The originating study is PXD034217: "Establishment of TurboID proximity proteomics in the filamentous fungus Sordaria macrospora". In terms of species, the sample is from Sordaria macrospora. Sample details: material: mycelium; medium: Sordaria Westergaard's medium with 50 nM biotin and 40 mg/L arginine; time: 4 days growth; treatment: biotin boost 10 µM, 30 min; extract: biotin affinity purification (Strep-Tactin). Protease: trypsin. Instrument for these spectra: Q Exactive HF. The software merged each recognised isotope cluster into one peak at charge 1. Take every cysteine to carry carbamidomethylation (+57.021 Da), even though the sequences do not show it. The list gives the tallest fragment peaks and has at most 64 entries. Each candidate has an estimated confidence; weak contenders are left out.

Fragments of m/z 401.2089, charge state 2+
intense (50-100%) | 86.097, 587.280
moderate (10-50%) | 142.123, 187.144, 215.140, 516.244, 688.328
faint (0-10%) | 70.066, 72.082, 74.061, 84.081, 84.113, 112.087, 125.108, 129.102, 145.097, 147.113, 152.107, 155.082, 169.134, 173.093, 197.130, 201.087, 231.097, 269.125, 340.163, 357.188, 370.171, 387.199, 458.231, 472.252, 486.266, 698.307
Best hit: LTAERPD
Reliability: confident, 99%
Calculated mass: 800.4028 Da
Error: +0.5 ppm
Explained intensity: 82%
Bond coverage: 5 of 6
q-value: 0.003
Protein match: Biotin carboxylase (SMACR_09567, A0A8S8ZG96)
Residues: 562-568
Protein's organism: Sordaria macrospora
Peak labels: 231.097 (y2), 387.199 (y3), 516.244 (y4), 587.280 (y5), 688.328 (y6), 215.140 (b2), 370.171 (y3-17), 197.130 (b2-18), 187.144 (a2), 145.097 (TA-28 internal), 155.082 (TA-18 internal), 173.093 (TA internal), 201.087 (AE internal), 357.188 (AER internal), 70.066 (P immonium), 74.061 (T immonium), 86.097 (L/I immonium), 112.087 (R-17 immonium)